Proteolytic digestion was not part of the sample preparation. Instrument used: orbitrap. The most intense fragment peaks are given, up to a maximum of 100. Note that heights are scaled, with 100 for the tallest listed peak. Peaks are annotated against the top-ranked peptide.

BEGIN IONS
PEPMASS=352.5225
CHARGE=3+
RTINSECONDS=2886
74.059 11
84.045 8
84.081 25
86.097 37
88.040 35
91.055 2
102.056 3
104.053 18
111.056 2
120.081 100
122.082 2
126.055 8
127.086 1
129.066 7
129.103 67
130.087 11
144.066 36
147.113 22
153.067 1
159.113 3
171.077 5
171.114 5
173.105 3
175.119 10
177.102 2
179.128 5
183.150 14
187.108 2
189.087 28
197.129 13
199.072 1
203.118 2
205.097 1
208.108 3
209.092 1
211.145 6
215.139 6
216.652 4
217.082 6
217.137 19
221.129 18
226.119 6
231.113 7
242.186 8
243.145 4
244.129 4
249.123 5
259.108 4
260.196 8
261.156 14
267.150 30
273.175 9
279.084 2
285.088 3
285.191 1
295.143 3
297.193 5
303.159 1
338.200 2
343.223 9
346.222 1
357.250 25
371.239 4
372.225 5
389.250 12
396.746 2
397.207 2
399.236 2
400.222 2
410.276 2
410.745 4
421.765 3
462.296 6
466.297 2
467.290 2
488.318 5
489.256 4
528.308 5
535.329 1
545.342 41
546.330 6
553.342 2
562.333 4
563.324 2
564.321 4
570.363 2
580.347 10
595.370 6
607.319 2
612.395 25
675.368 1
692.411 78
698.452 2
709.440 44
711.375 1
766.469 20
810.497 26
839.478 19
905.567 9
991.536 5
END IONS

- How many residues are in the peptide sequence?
  Residues: 9.

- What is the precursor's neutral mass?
  Taking the proton mass 1.00728 off the m/z and then multiplying by 3 gives 1054.546 Da.

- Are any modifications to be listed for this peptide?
  No modification to report.

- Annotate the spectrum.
  y1++ (74.059), immonium K-NH3 (84.081), a1 (88.040), immonium F (120.081), y1-H2O (129.103), y1-NH3 (130.087), y1 (147.113), a2 (189.087), b2-H2O (199.072), b2 (217.082), y2-H2O (243.145), y2-NH3 (244.129), y2 (261.156), y5++ (273.175), internal GVK (285.191), y3-H2O (371.239), y3-NH3 (372.225), y3 (389.250), internal GVKN (399.236), y4 (488.318), y5 (545.342), y6 (692.411), y7 (839.478)

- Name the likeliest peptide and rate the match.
  DTFFGVKNK, very high

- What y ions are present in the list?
  y1, y2, y3, y4, y5, y6 and y7.

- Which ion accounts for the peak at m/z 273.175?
  m/z 273.175: y5++, the last 5 residues (GVKNK), charge 2+.

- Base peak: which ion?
  m/z 120.081, ion immonium F, the immonium ion of phenylalanine.